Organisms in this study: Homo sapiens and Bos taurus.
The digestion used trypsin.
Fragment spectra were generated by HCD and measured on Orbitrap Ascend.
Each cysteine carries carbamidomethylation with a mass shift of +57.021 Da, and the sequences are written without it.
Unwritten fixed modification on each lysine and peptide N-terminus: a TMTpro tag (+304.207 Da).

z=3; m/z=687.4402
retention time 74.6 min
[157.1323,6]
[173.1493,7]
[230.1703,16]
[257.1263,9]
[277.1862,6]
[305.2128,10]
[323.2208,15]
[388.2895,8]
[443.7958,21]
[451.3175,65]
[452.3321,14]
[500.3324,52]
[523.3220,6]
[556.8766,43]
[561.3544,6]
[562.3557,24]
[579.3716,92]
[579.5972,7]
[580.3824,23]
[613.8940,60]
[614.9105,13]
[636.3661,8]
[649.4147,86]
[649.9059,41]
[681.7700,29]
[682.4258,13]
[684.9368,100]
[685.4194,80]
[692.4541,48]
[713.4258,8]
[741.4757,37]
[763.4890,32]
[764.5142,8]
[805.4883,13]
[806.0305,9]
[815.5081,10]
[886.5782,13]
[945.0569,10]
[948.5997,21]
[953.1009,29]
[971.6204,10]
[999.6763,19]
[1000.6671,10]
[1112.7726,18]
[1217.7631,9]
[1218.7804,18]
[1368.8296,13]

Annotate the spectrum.
305.2128 is whole tag; 323.2208 is b3^2; 443.7958 is b6^2; 451.3175 is y1; 500.3324 is b7^2; 556.8766 is b8^2; 562.3557 is y2-NH3; 579.3716 is y2; 613.8940 is b9^2; 649.4147 is b10^2; 681.7700 is precursor-NH3^3; 684.9368 is b11^2; 692.4541 is y3; 741.4757 is b12^2; 763.4890 is y4; 886.5782 is b6; 999.6763 is b7

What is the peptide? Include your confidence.
  RLAAVALINAAIQK | almost certain

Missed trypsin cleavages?
Missed cleavages: 1; C-terminal to R1.

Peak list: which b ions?
b3, b6, b7, b8, b9, b10, b11 and b12.

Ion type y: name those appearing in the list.
y1, y2, y3 and y4.

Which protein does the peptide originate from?
Ras GTPase-activating-like protein IQGAP1 (IQGAP1, P46940, Homo sapiens), residues 388 to 401.